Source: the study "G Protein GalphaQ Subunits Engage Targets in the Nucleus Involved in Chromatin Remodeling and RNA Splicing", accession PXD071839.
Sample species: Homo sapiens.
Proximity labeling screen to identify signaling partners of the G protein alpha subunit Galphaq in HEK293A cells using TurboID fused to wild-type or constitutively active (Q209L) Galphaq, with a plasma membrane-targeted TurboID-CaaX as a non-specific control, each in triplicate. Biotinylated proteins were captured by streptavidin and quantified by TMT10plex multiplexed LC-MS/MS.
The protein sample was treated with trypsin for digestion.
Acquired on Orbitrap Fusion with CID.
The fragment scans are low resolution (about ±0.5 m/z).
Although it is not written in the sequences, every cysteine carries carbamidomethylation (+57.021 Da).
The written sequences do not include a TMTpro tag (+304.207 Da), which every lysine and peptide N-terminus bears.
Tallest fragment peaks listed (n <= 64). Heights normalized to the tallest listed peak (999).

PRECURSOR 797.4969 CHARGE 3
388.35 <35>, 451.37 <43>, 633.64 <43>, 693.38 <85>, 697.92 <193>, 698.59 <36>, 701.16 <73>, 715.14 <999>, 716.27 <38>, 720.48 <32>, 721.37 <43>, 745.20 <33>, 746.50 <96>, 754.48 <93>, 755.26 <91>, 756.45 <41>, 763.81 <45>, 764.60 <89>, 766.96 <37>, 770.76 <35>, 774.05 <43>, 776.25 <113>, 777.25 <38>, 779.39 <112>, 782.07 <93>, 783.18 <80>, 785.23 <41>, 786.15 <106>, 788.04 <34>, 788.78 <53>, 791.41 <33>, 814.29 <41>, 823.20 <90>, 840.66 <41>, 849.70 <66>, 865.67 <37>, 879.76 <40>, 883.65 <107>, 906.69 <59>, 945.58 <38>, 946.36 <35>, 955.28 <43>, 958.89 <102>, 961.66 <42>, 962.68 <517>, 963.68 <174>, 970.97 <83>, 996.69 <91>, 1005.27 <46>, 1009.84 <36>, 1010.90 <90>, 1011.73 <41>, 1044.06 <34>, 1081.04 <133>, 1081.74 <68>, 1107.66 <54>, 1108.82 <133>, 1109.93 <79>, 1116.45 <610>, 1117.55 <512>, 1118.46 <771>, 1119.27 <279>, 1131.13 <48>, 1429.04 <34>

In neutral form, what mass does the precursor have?
2389.469 Da; that is (m/z − 1.00728) times 3.

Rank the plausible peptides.
* GIGTLHLKPTANQK (0.99)

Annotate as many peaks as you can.
451.37 = y1, 693.38 = y3, 697.92 = y7^2+, 715.14 = b8^2+, 746.50 = b5 or y4-H2O, 754.48 = y8^2+ or b9-H2O^2+, 763.81 = b9^2+, 764.60 = y4, 823.20 = y9^2+, 840.66 = b11-H2O^2+, 849.70 = b11^2+, 879.76 = y10^2+, 883.65 = b6, 906.69 = b12^2+, 945.58 = y6-NH3, 958.89 = y12^2+, 961.66 = b13-H2O^2+, 962.68 = y6, 963.68 = y6 isotope, 970.97 = b13^2+, 996.69 = b7, 1429.04 = b8

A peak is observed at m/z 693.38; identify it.
For m/z 693.38, the assignment is y3: the last 3 residues (NQK), charge 1+.

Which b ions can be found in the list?
b6, b7, b8, b9, b11, b12 and b13.

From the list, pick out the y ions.
y1, y3, y4, y6, y7, y9, y10 and y12.